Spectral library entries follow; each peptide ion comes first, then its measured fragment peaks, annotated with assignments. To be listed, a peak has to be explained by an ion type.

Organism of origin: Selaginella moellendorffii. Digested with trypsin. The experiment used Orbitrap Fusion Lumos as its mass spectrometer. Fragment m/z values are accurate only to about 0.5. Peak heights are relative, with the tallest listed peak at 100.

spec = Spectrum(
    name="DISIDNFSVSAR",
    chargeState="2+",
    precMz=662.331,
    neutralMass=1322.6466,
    peaks=[(333.32, 27, "y3"), (411.40, 11, "b4-18"), (432.42, 11, "y4"), (505.04, 13, "y9(2+)"), (519.43, 35, "y5"), (544.50, 23, "b5"), (548.49, 72, "y10(2+)"), (780.56, 25, "y7"), (805.57, 11, "b7"), (895.64, 100, "y8"), (896.65, 26, "y8+i"), (973.71, 21, "b9-18"), (991.76, 14, "b9 or y9-17"), (1008.72, 20, "y9"), (1009.69, 10, "y9+i"), (1095.81, 67, "y10"), (1096.81, 27, "y10+i")]
)
Match confidence: firm, 99%